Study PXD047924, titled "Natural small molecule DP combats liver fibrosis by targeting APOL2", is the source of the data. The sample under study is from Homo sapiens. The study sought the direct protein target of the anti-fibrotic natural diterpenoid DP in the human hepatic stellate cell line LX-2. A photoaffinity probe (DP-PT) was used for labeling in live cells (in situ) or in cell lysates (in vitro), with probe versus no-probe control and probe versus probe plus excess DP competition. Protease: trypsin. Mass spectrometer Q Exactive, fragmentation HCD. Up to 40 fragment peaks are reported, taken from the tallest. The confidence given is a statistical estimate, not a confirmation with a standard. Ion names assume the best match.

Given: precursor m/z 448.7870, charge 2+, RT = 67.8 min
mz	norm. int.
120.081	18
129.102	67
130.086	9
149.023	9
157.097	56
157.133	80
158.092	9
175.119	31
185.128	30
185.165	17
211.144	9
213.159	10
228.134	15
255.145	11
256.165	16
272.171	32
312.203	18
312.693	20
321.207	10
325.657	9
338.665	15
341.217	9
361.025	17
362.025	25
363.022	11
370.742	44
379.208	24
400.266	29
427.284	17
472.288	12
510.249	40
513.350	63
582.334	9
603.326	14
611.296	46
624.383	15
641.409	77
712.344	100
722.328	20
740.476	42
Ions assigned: 175.119 [y1+ +R], 272.171 [y2+ +P], 400.266 [y3+ +K], 513.350 [y4+ +L], 641.409 [y5+ +Q], 321.207 [y5++], 740.476 [y6+ +V], 370.742 [y6++], 157.097 [b1+ +(carb)-I], 256.165 [b2+ +V], 158.092 [y1-NH3+], 255.145 [y2-NH3+], 624.383 [y5-NH3+], 312.693 [y5-NH3++], 129.102 [a1+], 228.134 [int(VQ)], 341.217 [int(VQL)]
Proposed peptide: (carb)-IVQLKPR (fairly high)
Modifications: carbamylation on the N-terminus | Elemental formula: C40H73N13O10 | Theoretical neutral mass: 895.5603 Da | Precursor error: -1.0 ppm | Matched intensity: 49% | Measured neutral mass: 895.559 Da